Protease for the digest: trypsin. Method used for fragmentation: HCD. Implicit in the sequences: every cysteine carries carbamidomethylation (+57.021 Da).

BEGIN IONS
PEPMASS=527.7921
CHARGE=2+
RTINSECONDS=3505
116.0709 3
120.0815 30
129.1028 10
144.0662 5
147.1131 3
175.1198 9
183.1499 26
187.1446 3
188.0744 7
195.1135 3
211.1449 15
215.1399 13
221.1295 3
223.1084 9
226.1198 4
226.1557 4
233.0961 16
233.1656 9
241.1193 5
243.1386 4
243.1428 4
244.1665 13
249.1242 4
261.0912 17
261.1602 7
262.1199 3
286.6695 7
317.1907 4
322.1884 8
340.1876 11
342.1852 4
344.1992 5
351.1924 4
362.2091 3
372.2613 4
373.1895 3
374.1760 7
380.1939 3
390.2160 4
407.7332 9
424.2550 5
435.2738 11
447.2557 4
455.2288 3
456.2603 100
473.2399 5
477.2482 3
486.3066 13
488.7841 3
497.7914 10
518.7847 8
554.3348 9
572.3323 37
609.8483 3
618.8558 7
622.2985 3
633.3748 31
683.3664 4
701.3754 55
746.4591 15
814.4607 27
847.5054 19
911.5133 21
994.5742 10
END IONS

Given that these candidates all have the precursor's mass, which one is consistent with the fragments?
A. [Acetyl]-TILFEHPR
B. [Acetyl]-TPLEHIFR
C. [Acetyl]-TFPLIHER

Candidate B: [Acetyl]-TPLEHIFR. Series b and y, matched ions: 4 for A, 13 for B and 4 for C.

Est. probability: 99%
What each peak is: a1+ = 116.0709; F immonium = 120.0815; b1+ = 144.0662; y1+ = 175.1198; internal PL-CO = 183.1499; internal PL = 211.1449; b2-H2O+ = 223.1084; internal IF-CO = 233.1656; b2+ = 241.1193; internal IF = 261.1602; y4++ = 286.6695; y2+ = 322.1884; internal PLE = 340.1876; y5-H2O++ = 342.1852; y5++ = 351.1924; internal LEH = 380.1939; y6++ = 407.7332; y3+ = 435.2738; y7-H2O++ = 447.2557; y7++ = 456.2603; internal PLEH = 477.2482; precursor-H2O++ = 518.7847; y4+ = 572.3323; y5-H2O+ = 683.3664; y5+ = 701.3754; y6+ = 814.4607; y7+ = 911.5133